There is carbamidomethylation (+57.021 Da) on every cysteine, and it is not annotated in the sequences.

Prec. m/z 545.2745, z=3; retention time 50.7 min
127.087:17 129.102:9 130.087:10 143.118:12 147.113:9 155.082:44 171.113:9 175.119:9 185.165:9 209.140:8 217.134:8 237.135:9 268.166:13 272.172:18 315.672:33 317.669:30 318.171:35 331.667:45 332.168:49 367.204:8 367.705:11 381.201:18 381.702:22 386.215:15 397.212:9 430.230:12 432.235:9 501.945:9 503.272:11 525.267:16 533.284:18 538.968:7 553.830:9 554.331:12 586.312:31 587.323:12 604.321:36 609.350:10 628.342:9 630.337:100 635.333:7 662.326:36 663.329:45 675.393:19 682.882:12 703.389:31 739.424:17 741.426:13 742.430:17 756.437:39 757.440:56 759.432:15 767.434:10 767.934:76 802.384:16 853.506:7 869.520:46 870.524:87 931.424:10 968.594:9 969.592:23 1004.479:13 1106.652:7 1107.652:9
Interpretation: RQFATVEGDPFNPR (confidence 99%)
Elemental formula: C72H108N22O22 | Theoretical neutral mass: 1632.8009 Da | Mass error: +0.5 ppm | Explained intensity: 27% | Bonds covered: 10 of 13 | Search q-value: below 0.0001 | From protein: Outer membrane protein assembly factor BamA (bamA, A1B971)
Explained peaks: 175.119 = y1 | 272.172 = y2 | 386.215 = y3 | 533.284 = y4 | 630.337 = y5 | 315.672 = y5++ | 802.384 = y7 | 931.424 = y8 | 432.235 = b3 | 503.272 = b4 | 604.321 = b5 | 703.389 = b6 | 1004.479 = b9 | 586.312 = b5-H2O | 675.393 = a6

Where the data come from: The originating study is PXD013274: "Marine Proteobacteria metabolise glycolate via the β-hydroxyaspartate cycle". The material is from Paracoccus denitrificans PD1222. Proteolysis was carried out with trypsin. Acquired on Q Exactive.